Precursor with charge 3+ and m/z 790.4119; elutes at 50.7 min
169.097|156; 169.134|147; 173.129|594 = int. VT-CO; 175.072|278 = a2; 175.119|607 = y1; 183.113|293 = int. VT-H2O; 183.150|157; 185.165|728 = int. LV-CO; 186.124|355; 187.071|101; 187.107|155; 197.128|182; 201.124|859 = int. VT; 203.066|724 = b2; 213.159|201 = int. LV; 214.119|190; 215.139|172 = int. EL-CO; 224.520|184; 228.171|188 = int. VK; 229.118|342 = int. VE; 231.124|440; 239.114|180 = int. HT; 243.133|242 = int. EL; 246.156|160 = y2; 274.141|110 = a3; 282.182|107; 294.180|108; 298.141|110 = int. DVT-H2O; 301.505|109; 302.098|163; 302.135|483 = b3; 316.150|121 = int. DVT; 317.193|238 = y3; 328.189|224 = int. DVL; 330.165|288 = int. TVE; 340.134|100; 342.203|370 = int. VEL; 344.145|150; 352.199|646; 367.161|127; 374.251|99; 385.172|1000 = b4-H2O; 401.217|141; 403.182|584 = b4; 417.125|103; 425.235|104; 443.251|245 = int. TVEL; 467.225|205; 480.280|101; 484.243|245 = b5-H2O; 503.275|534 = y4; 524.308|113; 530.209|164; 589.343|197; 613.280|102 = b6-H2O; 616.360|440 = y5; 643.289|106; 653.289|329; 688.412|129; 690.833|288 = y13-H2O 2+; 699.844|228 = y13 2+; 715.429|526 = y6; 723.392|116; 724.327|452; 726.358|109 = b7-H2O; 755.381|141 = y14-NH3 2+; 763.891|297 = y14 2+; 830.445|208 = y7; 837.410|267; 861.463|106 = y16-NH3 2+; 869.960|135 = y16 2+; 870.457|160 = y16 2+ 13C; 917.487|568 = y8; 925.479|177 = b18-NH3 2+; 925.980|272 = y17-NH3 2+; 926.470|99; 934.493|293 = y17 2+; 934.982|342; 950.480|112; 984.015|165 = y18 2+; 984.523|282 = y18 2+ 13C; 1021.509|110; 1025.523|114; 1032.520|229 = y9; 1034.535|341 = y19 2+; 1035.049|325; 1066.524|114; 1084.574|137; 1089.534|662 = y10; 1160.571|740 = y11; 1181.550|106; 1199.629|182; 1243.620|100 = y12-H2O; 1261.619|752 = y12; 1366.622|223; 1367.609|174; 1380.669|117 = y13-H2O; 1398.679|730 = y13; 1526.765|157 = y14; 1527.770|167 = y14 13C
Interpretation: SDVTVELVKHTAGDSDVLWAAR 99%
Modifications: none | Molecular formula: C103H165N29O35 | Precursor error: +4.9 ppm | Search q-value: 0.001 | Measured neutral mass: 2368.214 Da | Order taken from the database: S1-D2, L7-V8

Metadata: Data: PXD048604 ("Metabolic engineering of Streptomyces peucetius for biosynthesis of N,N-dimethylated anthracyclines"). Organism(s): Streptomyces peucetius subsp. caesius. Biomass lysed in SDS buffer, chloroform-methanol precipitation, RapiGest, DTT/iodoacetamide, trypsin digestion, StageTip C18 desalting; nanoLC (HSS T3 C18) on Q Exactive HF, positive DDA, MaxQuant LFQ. The digesting enzyme was trypsin. Which instrument and fragmentation? Q Exactive HF and HCD.